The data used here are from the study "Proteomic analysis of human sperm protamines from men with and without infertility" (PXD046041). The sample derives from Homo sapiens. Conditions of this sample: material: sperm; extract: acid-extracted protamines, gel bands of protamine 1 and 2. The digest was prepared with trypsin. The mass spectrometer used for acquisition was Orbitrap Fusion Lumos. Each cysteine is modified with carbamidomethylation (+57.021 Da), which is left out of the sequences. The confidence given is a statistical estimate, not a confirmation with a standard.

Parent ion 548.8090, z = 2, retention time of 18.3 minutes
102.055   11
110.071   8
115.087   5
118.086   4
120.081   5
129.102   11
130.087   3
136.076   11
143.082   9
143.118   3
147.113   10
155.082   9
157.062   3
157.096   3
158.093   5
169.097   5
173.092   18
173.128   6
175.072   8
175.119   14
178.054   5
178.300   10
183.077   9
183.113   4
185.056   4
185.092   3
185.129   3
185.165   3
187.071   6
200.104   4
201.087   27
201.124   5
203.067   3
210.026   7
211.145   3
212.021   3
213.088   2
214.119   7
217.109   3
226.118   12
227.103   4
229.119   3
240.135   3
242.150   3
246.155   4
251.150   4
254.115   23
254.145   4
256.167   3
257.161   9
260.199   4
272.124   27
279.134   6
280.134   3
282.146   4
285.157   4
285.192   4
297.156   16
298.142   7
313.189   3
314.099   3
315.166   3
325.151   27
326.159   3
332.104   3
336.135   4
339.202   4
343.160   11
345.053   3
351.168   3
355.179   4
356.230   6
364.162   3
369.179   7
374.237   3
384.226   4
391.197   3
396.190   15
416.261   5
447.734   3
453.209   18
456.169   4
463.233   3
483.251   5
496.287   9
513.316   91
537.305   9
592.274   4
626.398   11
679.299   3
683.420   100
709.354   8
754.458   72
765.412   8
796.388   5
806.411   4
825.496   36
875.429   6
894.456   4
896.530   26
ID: EAAAAGLPGLAR 0.99
Formula: C47H81N15O15 | Intensity explained: 64% | Cleavages seen: 9 of 11 | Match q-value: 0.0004 | Precursor neutral mass: 1095.603 Da
What each peak is: 102.06 [a1], 115.09 [AA-CO internal], 143.08 [AA internal], 155.08 [PG internal], 158.09 [y1-NH3], 173.09 [a2], 175.12 [y1], 183.08 [b2-H2O], 185.13 [LA internal], 200.10 [AAG internal], 201.09 [b2], 211.15 [LP internal], 214.12 [AAA internal], 242.15 [AGL internal], 246.16 [y2], 254.12 [b3-H2O], 272.12 [b3], 285.16 [AAAA internal], 313.19 [AAGL internal], 315.17 [a4], 325.15 [b4-H2O], 339.20 [AGLP internal], 343.16 [b4], 396.19 [b5-H2O], 416.26 [y4], 453.21 [b6-H2O], 496.29 [y5-NH3], 513.32 [y5], 626.40 [y6], 683.42 [y7], 754.46 [y8], 825.50 [y9], 896.53 [y10]